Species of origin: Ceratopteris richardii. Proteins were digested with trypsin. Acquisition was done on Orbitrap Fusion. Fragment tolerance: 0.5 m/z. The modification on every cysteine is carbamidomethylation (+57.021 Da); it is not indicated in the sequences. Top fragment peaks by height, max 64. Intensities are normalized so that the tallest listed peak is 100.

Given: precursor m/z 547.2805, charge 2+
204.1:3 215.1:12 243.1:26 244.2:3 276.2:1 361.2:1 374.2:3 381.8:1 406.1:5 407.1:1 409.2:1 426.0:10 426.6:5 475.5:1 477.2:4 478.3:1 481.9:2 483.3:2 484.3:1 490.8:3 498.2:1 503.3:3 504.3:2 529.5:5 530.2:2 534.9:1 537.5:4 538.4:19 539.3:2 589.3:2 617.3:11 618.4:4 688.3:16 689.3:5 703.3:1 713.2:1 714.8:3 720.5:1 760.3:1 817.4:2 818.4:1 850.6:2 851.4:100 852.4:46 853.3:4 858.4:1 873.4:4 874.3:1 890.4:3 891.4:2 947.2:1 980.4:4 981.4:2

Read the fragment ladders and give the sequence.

Charge 2+ and m/z 547.2805 put the neutral mass of the precursor at 1092.546 Da.

y-ion ladder, read starting at the C-terminus, from H2O plus a proton (19.018):
y2 204.1: +185.1 = a gap that may be A + N, or G + K/Q (this step gives no order)
y4 374.2: +170.1 = a gap that may be A + V, or G + L/I (this step gives no order)
y5 503.3: +129.1 = E
y6 617.3: +114.0 = N
y7 688.3: +71.0 = A
y8 851.4: +163.1 = Y
y9 980.4: +129.0 = E
Delta (MH+ - last y): 113.2 = L/I

b ions: N-terminus first, starting mass one proton (1.007):
b2 243.1: +242.1 = a gap that may be E + L/I, or K/Q + N (this step gives no order)
b3 406.1: +163.0 = Y
b4 477.2: +71.1 = A
b(n) 890.4: +413.2 = a gap that this step does not resolve
Whole peptide (MH+, less water) minus the last b ion: 185.1 = a gap that may be A + N, or G + K/Q (this step gives no order)

These steps get as far as LEYANE{170.1}{185.1}, leaving the gaps open. Each L may be isoleucine.

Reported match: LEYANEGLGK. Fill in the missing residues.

The gap of 170.1 is GL, calculated 170.106.
The gap of 185.1 is GK, calculated 185.116.
Peptide mass: 1092.545 Da (calculated).

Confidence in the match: almost certain, 99%
Marked peaks:
  204.1 y2
  374.2 y4
  503.3 y5
  617.3 y6
  688.3 y7
  851.4 y8
  426.0 y8++
  980.4 y9
  490.8 y9++
  243.1 b2
  406.1 b3
  477.2 b4
  890.4 b8
  873.4 b8-NH3
  215.1 a2
  538.4 prec-H2O++
  407.1 b3 M+1
  478.3 b4 M+1
  618.4 y6 M+1
  689.3 y7 M+1
  852.4 y8 M+1
  874.3 b8-NH3 M+1
  981.4 y9 M+1